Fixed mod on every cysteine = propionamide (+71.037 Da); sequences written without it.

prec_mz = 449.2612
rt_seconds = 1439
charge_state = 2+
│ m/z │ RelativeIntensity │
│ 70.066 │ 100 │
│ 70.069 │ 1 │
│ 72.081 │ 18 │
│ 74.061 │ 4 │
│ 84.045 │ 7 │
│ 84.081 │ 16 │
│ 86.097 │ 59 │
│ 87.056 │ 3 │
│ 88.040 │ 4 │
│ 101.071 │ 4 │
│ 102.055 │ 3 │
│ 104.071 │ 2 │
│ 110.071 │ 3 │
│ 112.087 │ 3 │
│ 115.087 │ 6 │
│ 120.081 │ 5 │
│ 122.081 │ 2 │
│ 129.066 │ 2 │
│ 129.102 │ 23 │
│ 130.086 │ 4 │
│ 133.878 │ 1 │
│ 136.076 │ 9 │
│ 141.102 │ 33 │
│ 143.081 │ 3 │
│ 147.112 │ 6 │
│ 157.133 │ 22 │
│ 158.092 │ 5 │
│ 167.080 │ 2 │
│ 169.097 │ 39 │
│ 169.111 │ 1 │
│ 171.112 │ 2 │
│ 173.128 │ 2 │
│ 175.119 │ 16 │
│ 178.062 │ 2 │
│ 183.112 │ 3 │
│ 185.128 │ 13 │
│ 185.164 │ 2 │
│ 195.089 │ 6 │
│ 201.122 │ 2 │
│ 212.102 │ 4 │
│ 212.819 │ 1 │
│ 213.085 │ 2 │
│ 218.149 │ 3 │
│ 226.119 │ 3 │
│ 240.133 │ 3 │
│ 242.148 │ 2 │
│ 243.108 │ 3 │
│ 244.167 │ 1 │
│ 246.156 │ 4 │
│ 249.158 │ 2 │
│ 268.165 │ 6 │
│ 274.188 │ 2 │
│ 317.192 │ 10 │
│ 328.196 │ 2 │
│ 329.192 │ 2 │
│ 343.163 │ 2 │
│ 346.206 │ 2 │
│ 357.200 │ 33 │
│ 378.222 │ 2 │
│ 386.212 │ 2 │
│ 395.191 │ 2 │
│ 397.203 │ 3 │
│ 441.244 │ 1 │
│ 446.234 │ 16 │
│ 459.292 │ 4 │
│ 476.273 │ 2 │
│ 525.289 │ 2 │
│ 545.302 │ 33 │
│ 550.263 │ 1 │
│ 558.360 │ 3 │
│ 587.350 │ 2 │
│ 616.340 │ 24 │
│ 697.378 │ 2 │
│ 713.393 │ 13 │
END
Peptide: LAPAVEAAR (0.99)
Elemental formula: C39H68N12O12
Theoretical neutral mass: 896.5080 Da
Mass error: -0.1 ppm
Bonds covered: 7 of 8
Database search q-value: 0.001
Measured neutral mass: 896.508 Da
Order not shown by the fragments: L1-A2
Fragment ions: 70.07 = Imm-P, 86.10 = Imm-L/I, 169.10 = int AP, 545.30 = y5, 357.20 = y7++, 141.10 = int AP-CO, 616.34 = y6, 157.13 = a2, 72.08 = Imm-V, 446.23 = y4, 175.12 = y1, 713.39 = y7, 185.13 = b2, 317.19 = y3, 84.05 = Imm-E-H2O, 268.17 = int PAV, 115.09 = int AA-CO, 158.09 = y1-NH3, 246.16 = y2, 102.06 = Imm-E, 112.09 = Imm-R-NH3, 240.13 = int APA, 143.08 = int AA, 171.11 = int AV

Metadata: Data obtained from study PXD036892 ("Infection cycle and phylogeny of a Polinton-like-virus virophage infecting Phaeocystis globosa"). The sample: method: Q Exactive HF. Peptides were generated by digestion with trypsin. Fragmentation | HCD.